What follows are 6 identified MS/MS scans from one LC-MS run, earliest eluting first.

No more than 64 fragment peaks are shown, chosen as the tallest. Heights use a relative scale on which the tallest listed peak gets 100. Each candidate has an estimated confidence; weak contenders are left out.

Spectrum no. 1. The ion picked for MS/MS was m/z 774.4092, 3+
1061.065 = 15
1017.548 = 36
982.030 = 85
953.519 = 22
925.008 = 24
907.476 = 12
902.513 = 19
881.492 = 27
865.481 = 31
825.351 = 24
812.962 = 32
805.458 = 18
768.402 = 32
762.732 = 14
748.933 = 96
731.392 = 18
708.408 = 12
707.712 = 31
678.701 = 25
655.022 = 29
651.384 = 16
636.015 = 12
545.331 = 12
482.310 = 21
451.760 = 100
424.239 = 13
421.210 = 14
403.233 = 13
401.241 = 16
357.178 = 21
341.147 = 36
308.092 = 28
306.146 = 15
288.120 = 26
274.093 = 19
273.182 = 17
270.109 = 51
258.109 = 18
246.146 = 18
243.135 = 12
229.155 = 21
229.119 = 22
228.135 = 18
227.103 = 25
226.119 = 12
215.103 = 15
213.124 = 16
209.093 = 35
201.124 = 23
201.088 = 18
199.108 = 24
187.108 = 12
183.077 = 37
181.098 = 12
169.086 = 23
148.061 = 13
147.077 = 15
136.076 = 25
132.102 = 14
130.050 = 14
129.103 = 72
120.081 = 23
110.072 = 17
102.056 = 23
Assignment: (ac)-SASAGGSHQPSQSRAIPTRTVAI (prob. 0.90)
Mods: acetylation on the N-terminus; Monoisotopic mass: 2320.1884 Da; Bond coverage: 10 of 22; Residues whose order the peaks leave open: P10-A22
Peak annotations:
102.06 → a1
110.07 → Imm-H
130.05 → b1
132.10 → y1
183.08 → b2-18
201.09 → b2
270.11 → b3-18
288.12 → b3
341.15 → b4-18
678.70 → y20^3+
707.71 → y21^3+
731.39 → y22^3+
748.93 → y14^2+
768.40 → precursor-18^3+
812.96 → y15^2+
825.35 → b9
881.49 → y16^2+
925.01 → y17^2+
953.52 → y18^2+
982.03 → y19^2+
1017.55 → y20^2+
1061.07 → y21^2+

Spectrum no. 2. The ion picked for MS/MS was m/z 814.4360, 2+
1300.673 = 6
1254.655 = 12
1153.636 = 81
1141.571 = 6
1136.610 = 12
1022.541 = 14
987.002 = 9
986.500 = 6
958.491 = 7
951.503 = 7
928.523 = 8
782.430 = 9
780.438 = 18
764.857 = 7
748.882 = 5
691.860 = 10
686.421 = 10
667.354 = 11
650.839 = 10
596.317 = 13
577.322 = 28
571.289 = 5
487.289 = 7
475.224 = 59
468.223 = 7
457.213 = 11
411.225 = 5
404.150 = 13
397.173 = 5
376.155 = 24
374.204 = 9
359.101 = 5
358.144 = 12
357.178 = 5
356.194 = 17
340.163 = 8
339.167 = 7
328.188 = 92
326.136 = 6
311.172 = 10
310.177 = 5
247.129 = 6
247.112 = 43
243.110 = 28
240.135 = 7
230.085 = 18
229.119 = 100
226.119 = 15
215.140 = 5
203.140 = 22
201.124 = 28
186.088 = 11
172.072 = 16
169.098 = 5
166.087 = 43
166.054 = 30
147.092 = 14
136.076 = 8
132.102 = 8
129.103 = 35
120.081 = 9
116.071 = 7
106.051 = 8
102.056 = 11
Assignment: VEVM(ox)PQNQKAIGNAL (prob. 0.99)
Mods: oxidation on M4; Monoisotopic mass: 1626.8399 Da; Bond coverage: 9 of 14; Residues whose order the peaks leave open: V1-E2, P5-Q6, N7-Q8, K9-A10, G12-N13
Peak annotations:
102.06 → Imm-E
132.10 → y1
172.07 → internal-GN
186.09 → internal-NA
201.12 → a2
203.14 → y2
226.12 → internal-PQ
229.12 → b2
243.11 → internal-QN
247.11 → internal-VM(ox)
310.18 → b3-18
328.19 → b3
340.16 → internal-PQN
356.19 → y4-18
357.18 → y4-17
358.14 → internal-EVM(ox)-18
374.20 → y4
376.16 → internal-EVM(ox)
411.23 → b4-64
457.21 → b4-18
468.22 → internal-PQNQ
475.22 → b4
487.29 → y5
571.29 → b10^2+
577.32 → y11^2+
596.32 → internal-PQNQK
650.84 → y12^2+
667.35 → internal-PQNQKA
686.42 → y7
691.86 → y13-17^2+
748.88 → b14^2+
782.43 → precursor-64^2+
928.52 → y9
1136.61 → y11-17
1141.57 → b10
1153.64 → y11
1254.66 → b11
1300.67 → y12

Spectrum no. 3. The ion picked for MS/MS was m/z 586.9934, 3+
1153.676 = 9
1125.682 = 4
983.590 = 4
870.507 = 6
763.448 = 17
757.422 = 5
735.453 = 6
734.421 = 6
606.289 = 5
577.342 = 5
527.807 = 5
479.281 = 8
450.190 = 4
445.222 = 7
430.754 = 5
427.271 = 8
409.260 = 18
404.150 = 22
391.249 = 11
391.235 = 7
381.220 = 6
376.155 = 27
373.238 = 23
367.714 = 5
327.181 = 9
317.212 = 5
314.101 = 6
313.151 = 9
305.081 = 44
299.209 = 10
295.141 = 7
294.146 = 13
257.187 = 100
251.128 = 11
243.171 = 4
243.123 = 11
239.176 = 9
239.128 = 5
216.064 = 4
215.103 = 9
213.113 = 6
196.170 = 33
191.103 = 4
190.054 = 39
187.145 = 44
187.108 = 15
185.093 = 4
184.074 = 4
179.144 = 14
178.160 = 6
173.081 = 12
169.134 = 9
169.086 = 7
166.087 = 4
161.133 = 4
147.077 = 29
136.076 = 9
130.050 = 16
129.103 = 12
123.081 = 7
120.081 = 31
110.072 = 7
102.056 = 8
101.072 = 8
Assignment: VPERAPLPPPVPSQFQ (prob. 0.90)
Mods: none; Monoisotopic mass: 1757.9465 Da; Bond coverage: 7 of 15; Residues whose order the peaks leave open: V1-L7, P12-Q14
Peak annotations:
101.07 → Imm-Q
102.06 → Imm-E
120.08 → Imm-F
130.05 → y1-17
147.08 → y1
169.13 → a2
294.15 → y2
430.75 → b8^2+
479.28 → b9^2+
527.81 → b10^2+
577.34 → b11^2+
606.29 → y5
735.45 → a7
763.45 → b7
1125.68 → a11
1153.68 → b11

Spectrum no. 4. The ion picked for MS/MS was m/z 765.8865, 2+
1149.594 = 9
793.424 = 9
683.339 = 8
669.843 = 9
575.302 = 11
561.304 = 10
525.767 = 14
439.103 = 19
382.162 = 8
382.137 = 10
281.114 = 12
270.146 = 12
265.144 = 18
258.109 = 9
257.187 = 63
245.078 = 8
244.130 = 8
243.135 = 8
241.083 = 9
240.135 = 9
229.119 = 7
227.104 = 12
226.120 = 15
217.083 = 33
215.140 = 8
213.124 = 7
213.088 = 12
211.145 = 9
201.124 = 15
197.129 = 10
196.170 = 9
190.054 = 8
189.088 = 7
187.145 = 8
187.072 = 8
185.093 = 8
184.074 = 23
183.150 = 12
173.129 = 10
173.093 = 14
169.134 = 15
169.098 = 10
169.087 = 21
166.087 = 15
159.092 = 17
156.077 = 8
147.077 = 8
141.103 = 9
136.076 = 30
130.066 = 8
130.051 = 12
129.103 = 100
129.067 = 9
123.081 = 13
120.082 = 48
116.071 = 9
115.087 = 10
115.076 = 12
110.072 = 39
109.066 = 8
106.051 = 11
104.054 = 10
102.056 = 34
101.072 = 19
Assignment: DEHAKLVQEVTDF (prob. 0.90)
Mods: none; Monoisotopic mass: 1529.7362 Da; Bond coverage: 7 of 12; Residues whose order the peaks leave open: D1-E2, A4-V7, Q8-E9
Peak annotations:
101.07 → Imm-Q
102.06 → Imm-E
110.07 → Imm-H
120.08 → Imm-F
166.09 → y1
217.08 → a2
245.08 → b2
281.11 → y2
382.14 → b3
382.16 → y3
525.77 → b9^2+
575.30 → b10^2+
683.34 → b12^2+
793.42 → b7
1149.59 → b10

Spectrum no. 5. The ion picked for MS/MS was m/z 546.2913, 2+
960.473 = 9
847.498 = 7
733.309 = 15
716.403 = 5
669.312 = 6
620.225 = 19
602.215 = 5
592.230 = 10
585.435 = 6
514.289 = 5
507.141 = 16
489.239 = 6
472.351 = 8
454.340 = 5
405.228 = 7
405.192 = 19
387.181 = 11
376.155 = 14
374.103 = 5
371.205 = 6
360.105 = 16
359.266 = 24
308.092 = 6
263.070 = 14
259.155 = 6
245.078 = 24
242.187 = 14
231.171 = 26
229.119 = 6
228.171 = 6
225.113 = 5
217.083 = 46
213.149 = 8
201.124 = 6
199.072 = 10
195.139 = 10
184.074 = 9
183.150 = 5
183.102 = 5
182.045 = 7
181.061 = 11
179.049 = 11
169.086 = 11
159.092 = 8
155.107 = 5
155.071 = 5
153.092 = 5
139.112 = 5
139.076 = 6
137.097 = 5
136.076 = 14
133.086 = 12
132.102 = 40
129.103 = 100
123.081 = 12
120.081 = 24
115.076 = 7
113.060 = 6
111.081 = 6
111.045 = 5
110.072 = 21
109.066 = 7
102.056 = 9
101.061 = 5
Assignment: DEDM(ox)LLKVL (prob. 0.99)
Mods: oxidation on M4; Monoisotopic mass: 1090.5580 Da; Bond coverage: 7 of 8; Residues whose order the peaks leave open: D1-E2
Peak annotations:
102.06 → Imm-E
132.10 → y1
217.08 → a2
231.17 → y2
245.08 → b2
359.27 → y3
360.11 → b3
376.16 → internal-DM(ox)L
454.34 → y4-18
472.35 → y4
489.24 → internal-DM(ox)LL
507.14 → b4
514.29 → precursor-64^2+
585.44 → y5
592.23 → a5
602.22 → b5-18
620.23 → b5
669.31 → b6-64
733.31 → b6
847.50 → y7
960.47 → b8

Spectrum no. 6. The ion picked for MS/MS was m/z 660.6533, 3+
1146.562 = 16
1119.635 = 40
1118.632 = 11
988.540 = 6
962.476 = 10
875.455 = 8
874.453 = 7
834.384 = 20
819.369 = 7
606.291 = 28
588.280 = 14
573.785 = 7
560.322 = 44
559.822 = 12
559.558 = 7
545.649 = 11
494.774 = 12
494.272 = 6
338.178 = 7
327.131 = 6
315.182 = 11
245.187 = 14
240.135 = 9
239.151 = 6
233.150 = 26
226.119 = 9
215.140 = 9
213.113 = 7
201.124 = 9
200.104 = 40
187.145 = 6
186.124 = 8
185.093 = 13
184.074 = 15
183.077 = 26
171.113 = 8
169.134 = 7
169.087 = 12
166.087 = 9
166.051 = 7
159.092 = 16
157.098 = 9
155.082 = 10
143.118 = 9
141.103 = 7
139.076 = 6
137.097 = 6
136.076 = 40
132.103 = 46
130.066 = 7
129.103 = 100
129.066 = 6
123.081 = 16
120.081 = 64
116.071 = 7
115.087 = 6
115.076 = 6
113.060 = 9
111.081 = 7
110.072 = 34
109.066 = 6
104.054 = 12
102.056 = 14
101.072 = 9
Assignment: KQFDSPMPSPFHGGSFTL (prob. 0.90)
Mods: none; Monoisotopic mass: 1978.9247 Da; Bond coverage: 5 of 17; Residues whose order the peaks leave open: K1-S5, P6-M7, P8-S9, P10-F16
Peak annotations:
101.07 → Imm-Q
104.05 → Imm-M
110.07 → Imm-H
120.08 → Imm-F
132.10 → y1
215.14 → y2-18
233.15 → y2
239.15 → b2-18
240.14 → b2-17
573.79 → y11^2+
588.28 → b5-18
606.29 → b5
834.38 → b7
962.48 → y9
1146.56 → y11

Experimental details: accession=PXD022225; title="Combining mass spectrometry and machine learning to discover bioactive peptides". Species sampled: Mus musculus. The sample: material: brain; strain: C57BL/KS; genotype: Lepr db/+; health: lean control; time: age 15 weeks. Digestion: none; peptides measured without protease treatment. How were the ions fragmented? By HCD.